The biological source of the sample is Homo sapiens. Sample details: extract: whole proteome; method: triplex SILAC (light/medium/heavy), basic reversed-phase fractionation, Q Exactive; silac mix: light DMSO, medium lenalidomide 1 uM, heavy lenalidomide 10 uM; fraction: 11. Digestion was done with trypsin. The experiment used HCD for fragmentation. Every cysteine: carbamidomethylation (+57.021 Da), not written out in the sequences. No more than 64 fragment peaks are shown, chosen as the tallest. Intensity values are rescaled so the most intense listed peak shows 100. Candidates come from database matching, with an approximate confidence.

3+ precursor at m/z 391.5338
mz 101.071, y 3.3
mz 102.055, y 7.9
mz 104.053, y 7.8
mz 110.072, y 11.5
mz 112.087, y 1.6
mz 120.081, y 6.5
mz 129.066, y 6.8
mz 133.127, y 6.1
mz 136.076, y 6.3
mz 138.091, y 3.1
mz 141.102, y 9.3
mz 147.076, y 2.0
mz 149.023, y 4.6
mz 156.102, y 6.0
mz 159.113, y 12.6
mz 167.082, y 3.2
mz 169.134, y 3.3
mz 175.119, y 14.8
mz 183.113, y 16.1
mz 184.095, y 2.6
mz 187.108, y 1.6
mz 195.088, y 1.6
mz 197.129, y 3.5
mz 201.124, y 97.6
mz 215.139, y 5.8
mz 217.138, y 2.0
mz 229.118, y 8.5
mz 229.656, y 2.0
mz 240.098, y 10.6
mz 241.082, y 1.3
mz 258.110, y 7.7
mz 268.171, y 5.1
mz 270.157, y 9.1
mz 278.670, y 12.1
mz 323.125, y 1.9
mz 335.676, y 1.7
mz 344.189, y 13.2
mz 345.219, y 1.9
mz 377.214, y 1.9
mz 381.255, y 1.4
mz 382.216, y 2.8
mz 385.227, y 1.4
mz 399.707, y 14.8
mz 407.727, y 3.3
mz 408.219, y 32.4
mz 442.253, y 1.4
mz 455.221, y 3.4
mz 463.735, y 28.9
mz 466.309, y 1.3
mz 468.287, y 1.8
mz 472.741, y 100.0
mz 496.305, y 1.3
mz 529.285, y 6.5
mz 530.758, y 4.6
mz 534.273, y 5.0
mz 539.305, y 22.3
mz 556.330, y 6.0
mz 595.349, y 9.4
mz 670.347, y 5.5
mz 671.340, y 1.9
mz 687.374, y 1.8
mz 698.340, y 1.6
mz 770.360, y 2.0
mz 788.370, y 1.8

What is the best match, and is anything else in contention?
DLEQMPQRR
Confidence in the match: 99%

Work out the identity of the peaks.
imm Q 101.07
imm E 102.06
imm M 104.05
imm R-NH3 112.09
y1 175.12
a2 201.12
b2 229.12
internal EQ-H2O 240.10
internal EQ 258.11
y4-NH3++ 270.16
y4++ 278.67
y5-NH3++ 335.68
y5++ 344.19
y6-NH3++ 399.71
y6++ 408.22
y3-NH3 442.25
y7-H2O++ 463.74
y7++ 472.74
y8++ 529.29
y4-NH3 539.31
y4 556.33
y5-NH3 670.35
y5 687.37